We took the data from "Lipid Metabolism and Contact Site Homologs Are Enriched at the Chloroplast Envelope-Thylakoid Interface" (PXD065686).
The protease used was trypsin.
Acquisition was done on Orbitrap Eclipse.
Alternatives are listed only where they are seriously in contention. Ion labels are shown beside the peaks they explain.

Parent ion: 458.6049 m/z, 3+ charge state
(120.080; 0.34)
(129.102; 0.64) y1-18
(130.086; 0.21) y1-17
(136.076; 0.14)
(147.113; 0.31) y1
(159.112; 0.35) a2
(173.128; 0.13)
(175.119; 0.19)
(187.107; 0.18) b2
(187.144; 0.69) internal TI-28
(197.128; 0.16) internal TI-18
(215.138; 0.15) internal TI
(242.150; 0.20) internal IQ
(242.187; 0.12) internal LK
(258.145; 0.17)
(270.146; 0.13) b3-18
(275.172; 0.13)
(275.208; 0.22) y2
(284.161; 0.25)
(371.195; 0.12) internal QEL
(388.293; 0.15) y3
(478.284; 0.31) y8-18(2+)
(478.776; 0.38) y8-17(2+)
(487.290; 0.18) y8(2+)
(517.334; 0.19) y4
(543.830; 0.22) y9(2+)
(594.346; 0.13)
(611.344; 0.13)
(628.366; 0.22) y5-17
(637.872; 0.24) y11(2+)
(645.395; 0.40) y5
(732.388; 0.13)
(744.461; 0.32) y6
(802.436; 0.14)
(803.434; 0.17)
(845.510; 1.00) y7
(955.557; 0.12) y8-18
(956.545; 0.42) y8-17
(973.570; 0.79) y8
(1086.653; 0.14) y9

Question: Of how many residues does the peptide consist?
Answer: It has 12 residues.

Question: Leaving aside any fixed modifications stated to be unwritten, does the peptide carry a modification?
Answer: Nope.

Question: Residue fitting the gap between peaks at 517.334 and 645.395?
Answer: The observed gap, 128.061, agrees with the residue mass of glutamine (Q), 128.059.

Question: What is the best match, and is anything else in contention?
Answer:
* VSTIQTVQELKK - 99%

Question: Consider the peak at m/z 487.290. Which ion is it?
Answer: You are looking at y8(2+) at m/z 487.290, which corresponds to the last 8 residues (QTVQELKK), charge 2+.

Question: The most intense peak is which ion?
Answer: The peak at m/z 845.510 is y7: the last 7 residues (TVQELKK), charge 1+.

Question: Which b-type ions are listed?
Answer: b2.